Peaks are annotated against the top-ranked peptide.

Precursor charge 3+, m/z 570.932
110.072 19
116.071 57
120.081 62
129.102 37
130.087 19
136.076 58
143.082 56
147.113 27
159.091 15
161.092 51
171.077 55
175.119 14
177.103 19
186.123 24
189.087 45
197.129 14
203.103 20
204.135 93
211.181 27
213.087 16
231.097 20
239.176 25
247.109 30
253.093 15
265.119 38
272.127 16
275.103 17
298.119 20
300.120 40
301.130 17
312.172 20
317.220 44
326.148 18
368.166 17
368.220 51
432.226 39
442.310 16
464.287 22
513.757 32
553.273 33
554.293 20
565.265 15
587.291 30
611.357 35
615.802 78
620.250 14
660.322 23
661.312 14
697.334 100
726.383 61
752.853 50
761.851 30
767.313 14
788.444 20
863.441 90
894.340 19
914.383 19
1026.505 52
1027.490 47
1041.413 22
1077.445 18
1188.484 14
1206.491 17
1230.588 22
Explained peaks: 147.113 is y1; 204.135 is y2; 317.220 is y3; 464.287 is y4; 611.357 is y5; 726.383 is y6; 863.441 is y7; 432.226 is y7++; 1026.505 is y8; 513.757 is y8++; 587.291 is y9++; 1230.588 is y10; 615.802 is y10++; 697.334 is y11++; 761.851 is y12++; 189.087 is b2; 129.102 is y1-H2O; 130.087 is y1-NH3; 186.123 is y2-H2O; 752.853 is y12-H2O++; 171.077 is b2-H2O; 300.120 is b3-H2O; 161.092 is a2; 203.103 is int. TE-CO; 213.087 is int. TE-H2O; 231.097 is int. TE; 253.093 is int. HD; 301.130 is int. YH; 110.072 is imm(H); 120.081 is imm(F); 136.076 is imm(Y)
Leading candidate: STEYGFYHDFFLGK
Assignment confidence: near certain, 99%
Modified residues: none; Elemental formula: C83H107N17O23; Explained intensity: 63%; Protein: Threonine--tRNA ligase, mitochondrial (TARS2, Q9BW92); Protein positions: 156-169

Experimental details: Derived from Homo sapiens. Sample details: strain: HCCLM3; material: cells; treatment: ionizing irradiation; extract: CRTC2 pull-down, tryptic digest. Proteins were subjected to digestion with trypsin. Tandem mass spectra were obtained on Orbitrap Eclipse by means of HCD fragmentation.